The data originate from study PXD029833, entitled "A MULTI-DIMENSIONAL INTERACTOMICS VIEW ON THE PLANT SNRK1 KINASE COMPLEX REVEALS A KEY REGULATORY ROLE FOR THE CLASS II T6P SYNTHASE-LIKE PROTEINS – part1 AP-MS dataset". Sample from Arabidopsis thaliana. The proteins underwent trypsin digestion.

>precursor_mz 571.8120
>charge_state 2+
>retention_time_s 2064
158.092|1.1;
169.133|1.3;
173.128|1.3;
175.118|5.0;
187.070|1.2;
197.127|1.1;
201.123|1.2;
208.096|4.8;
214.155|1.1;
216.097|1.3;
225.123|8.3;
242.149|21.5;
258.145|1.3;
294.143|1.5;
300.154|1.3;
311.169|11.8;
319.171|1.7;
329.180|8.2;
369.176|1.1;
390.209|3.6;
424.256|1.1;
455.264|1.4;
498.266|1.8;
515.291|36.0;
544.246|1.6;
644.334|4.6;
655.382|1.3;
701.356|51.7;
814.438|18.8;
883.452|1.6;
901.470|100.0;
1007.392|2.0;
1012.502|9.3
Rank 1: LQSIGEPVSGR
Probability: 99%
Runners-up: n/a
Modified residues: none
Molecular formula: C48H83N15O17
Monoisotopic mass: 1141.6091 Da
Explained intensity: 94%
Cleavages seen: 7 of 10
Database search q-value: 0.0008
Matched peaks:
ion	m/z
y1	175.12
y3	319.17
y5	515.29
y6	644.33
y7	701.36
y8	814.44
y9	901.47
b2	242.15
b3	329.18
y1-17	158.09
y5-17	498.27
y9-18	883.45
y10-17	1012.50
b2-17	225.12
b3-18	311.17
b4-18	424.26
a2	214.16
int PV-28	169.13
int SI-28	173.13
int GE	187.07
int PV	197.13
int SI	201.12
int QS	216.10
int SIG	258.15
int IGE	300.15